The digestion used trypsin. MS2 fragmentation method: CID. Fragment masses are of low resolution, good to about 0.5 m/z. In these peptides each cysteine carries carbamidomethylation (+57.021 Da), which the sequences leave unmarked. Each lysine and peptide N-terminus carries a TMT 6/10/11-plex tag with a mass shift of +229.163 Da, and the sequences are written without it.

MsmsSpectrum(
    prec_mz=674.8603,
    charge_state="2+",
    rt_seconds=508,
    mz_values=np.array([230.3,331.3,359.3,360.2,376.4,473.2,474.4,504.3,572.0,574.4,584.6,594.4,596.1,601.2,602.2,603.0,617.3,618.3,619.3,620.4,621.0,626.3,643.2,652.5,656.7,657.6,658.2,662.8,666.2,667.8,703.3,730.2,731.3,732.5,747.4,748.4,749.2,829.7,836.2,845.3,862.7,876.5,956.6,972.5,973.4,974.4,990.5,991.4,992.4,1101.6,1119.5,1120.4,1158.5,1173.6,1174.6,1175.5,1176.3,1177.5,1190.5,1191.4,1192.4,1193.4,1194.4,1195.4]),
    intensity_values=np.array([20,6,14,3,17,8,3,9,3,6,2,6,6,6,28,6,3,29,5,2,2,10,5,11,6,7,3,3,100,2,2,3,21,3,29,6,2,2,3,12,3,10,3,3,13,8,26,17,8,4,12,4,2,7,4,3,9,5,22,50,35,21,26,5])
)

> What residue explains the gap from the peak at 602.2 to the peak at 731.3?
Difference 129.1, in line with glutamate (E) (residue mass 129.0).

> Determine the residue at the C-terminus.
K, that is, lysine.

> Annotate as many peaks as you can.
331.3	a1+
359.3	b1+ or y1-NH3+
376.4	y1+
473.2	b2+
474.4	b2+ M+1
504.3	y2+
574.4	a3+
602.2	b3+
603.0	b3+ M+1
618.3	y3+
619.3	y3+ M+1
666.2	p-H2O++
731.3	b4+
732.5	b4+ M+1
747.4	y4+
748.4	y4+ M+1
845.3	b5+
876.5	y5+
972.5	y6-H2O+
973.4	b6+
974.4	b6+ M+1
990.5	y6+
991.4	y6+ M+1

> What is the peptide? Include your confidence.
ENEENQK [secure, 99%]

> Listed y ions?
y1, y2, y3, y4, y5 and y6.

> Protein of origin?
E3 ubiquitin-protein ligase RNF34 (RNF34, Q969K3, Homo sapiens), residues 302 to 308; number of other genes with the same peptide: 1.

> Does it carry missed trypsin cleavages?
No.